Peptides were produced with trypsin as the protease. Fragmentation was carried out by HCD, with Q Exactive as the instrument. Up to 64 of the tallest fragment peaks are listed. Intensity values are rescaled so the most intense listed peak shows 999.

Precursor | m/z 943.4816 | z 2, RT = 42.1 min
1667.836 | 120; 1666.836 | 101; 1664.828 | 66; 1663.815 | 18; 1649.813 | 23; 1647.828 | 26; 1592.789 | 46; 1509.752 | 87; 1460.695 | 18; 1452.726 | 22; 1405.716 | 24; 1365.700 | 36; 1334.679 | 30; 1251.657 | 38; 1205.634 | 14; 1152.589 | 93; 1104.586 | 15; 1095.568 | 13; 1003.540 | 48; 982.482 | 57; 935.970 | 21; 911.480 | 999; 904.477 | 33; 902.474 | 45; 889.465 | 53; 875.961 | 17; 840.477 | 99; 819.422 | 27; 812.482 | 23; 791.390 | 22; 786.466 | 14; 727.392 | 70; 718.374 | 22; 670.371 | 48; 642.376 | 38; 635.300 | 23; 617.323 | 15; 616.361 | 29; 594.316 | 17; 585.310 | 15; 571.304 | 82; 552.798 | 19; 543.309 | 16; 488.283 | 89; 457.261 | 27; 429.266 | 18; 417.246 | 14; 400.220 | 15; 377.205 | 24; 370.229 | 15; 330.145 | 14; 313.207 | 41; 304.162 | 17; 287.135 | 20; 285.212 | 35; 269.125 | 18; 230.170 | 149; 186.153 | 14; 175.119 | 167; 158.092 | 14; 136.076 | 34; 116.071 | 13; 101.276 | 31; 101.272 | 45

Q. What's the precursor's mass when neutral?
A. Computed: 1884.949 Da. Method: (m/z − 1.00728) × 2.

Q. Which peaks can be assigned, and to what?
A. 175.12 (y1 +R) | 304.16 (y2 +E) | 417.25 (y3 +L) | 488.28 (y4 +A) | 617.32 (y5 +E) | 718.37 (y6 +T) | 819.42 (y7 +T) | 982.48 (y8 +Y) | 1095.57 (y9 +I) | 1152.59 (y10 +G) | 1251.66 (y11 +V) | 1365.70 (y12 +N) | 1452.73 (y13 +S) | 1509.75 (y14 +G) | 377.21 (b1 +(tmt)-M(ox)) | 635.30 (b4 +GSN) | 791.39 (b6 +VG) | 904.48 (b7 +I) | 158.09 (y1-NH3) | 287.14 (y2-NH3) | 400.22 (y3-NH3) | 370.23 (b2-CH4SO) | 457.26 (b3-CH4SO) | 571.30 (b4-CH4SO) | 670.37 (b5-CH4SO) | 727.39 (b6-CH4SO) | 840.48 (b7-CH4SO) | 1003.54 (b8-CH4SO) | 1104.59 (b9-CH4SO) | 1205.63 (b10-CH4SO) | 1334.68 (b11-CH4SO) | 1405.72 (b12-CH4SO) | 911.48 (p-CH4SO++) | 136.08 (imm. Y) | 230.17 (intact tag)

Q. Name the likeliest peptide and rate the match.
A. (tmt)-M(ox)GSNVGIYTTEALER
Estimated confidence: near certain

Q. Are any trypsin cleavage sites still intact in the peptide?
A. Zero missed sites.

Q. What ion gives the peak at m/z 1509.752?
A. At m/z 1509.752 the ion is y14, which denotes the last 14 residues (GSNVGIYTTEALER), charge 1+.

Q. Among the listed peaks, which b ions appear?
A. b1, b4, b6 and b7.

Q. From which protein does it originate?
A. Globin d1 (Hbq1b, A0A1K0GGD5), residues 79 to 93.